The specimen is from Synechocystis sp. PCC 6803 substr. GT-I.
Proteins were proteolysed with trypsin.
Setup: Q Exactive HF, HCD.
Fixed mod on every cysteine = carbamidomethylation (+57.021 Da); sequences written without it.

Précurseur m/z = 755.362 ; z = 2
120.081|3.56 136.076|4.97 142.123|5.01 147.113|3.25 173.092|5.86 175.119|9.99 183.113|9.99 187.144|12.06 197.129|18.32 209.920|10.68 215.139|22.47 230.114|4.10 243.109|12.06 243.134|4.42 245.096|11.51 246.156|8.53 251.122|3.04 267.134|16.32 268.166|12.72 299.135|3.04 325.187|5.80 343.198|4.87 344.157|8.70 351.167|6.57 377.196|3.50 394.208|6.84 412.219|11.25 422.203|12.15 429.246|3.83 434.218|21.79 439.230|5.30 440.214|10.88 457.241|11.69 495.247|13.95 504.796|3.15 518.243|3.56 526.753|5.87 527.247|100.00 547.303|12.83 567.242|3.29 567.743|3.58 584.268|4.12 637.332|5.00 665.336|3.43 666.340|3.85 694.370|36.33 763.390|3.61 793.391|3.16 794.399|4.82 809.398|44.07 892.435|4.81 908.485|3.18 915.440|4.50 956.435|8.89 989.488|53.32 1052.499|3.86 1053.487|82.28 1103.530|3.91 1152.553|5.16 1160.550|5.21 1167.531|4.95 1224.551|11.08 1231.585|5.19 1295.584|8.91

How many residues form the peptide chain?
Number of residues: 14.

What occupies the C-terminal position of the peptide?
Arginine, R.

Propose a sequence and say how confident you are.
LTAGNPM[Oxidation]N[Deamidated]FLGMAR [0.99]

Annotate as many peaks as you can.
- F immonium, 120.08
- internal-TA, 173.09
- y1, 175.12
- a2, 187.14
- b2-H2O, 197.13
- b2, 215.14
- internal-TAG, 230.11
- internal-AGN, 243.11
- internal-PM[Oxidation], 245.10
- y2, 246.16
- b3-H2O, 268.17
- b4-H2O, 325.19
- b4, 343.20
- internal-TAGN, 344.16
- y3, 377.20
- a5, 429.25
- y4, 434.22
- b5-H2O, 439.23
- b5-NH3, 440.21
- b5, 457.24
- y9-CH4SO^2, 495.25
- y9^2, 527.25
- y5, 547.30
- y10^2, 584.27
- b7-CH4SO, 637.33
- y6, 694.37
- y7, 809.40
- y8-CH4SO, 892.44
- y8, 956.44
- y9-CH4SO, 989.49
- y9, 1053.49
- y10-CH4SO, 1103.53
- y11-CH4SO, 1160.55
- y10, 1167.53
- y11, 1224.55
- y12-CH4SO, 1231.59
- y12, 1295.58